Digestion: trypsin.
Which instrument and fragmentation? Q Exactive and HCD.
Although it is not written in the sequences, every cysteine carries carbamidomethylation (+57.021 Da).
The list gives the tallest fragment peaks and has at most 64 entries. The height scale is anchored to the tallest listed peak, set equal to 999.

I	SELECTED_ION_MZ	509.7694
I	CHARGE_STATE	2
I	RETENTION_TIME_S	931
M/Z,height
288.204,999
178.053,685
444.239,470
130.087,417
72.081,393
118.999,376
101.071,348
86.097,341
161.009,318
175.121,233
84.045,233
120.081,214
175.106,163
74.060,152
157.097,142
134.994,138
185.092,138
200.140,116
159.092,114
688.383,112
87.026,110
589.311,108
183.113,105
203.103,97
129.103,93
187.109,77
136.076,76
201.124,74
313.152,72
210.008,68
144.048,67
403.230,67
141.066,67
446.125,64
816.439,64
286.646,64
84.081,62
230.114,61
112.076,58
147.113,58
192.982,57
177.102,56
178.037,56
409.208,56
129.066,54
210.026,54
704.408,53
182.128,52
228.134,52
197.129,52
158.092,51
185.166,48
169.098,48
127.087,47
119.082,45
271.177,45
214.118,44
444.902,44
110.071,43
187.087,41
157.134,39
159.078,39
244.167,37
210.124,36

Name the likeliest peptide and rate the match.
- TTQVWDIR (0.99)

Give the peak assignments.
mz,ion
288.204,y(2)+
72.081,imm V
101.071,imm Q
86.097,imm L/I
175.121,y(1)+
84.045,imm Q-NH3
175.106,a(2)+
74.060,a(1)+
185.092,b(2)-H2O+
159.092,imm W
688.383,y(5)+
589.311,y(4)+
203.103,b(2)+
313.152,b(3)-H2O+
403.230,y(3)+
816.439,y(6)+
286.646,y(4)-NH3++
158.092,y(1)-NH3+
271.177,y(2)-NH3+

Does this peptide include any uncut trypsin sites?
Missed sites: 0.

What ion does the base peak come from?
m/z 288.204 is identified as y(2)+, representing the last 2 residues (IR), charge 1+.

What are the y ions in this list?
y1, y2, y3, y4, y5 and y6.

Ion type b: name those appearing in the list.
b2.